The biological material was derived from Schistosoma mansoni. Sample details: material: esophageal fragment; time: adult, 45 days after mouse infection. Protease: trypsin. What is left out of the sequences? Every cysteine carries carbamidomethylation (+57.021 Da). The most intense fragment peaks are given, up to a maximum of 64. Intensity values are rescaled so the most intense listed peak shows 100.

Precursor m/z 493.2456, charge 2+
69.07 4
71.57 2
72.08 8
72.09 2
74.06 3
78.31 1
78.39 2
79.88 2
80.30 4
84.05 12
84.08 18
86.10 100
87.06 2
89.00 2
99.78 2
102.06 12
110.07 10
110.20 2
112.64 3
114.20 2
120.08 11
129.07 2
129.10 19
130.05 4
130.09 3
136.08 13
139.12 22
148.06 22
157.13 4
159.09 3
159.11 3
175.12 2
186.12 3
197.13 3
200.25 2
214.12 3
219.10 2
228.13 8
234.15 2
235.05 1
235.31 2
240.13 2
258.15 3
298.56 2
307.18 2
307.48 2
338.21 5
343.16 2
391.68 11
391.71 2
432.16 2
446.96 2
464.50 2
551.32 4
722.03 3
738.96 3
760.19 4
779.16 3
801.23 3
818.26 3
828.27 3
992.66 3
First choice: (-17.03)-QIINVESAE
Reliability: 95%
Could also be: none
Formula: C42H68N10O17
Bonds covered: 4 of 8
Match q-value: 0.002
Organism: Schistosoma mansoni
Order not fixed by the main ion series: Q1-I3, N4-V5, E6-S7
Peak annotations:
69.07 4 ?
71.57 2 ?
72.08 8 imm(V)
72.09 2 ?
74.06 3 ?
78.31 1 ?
78.39 2 ?
79.88 2 ?
80.30 4 ?
84.05 12 a1
84.08 18 ?
86.10 100 imm(L/I)
87.06 2 imm(N)
89.00 2 ?
99.78 2 ?
102.06 12 imm(E)
110.07 10 ?
110.20 2 ?
112.64 3 ?
114.20 2 ?
120.08 11 ?
129.07 2 ?
129.10 19 ?
130.05 4 y1-H2O
130.09 3 ?
136.08 13 ?
139.12 22 ?
148.06 22 y1
157.13 4 ?
159.09 3 ?
159.11 3 ?
175.12 2 ?
186.12 3 internal-NV-CO
197.13 3 a2
200.25 2 ?
214.12 3 internal-NV
219.10 2 y2
228.13 8 internal-IN
234.15 2 ?
235.05 1 ?
235.31 2 ?
240.13 2 ?
258.15 3 ?
298.56 2 ?
307.18 2 ?
307.48 2 ?
338.21 5 b3
343.16 2 internal-NVE
391.68 11 ?
391.71 2 ?
432.16 2 ?
446.96 2 ?
464.50 2 ?
551.32 4 b5
722.03 3 ?
738.96 3 ?
760.19 4 ?
779.16 3 ?
801.23 3 ?
818.26 3 ?
828.27 3 ?
992.66 3 ?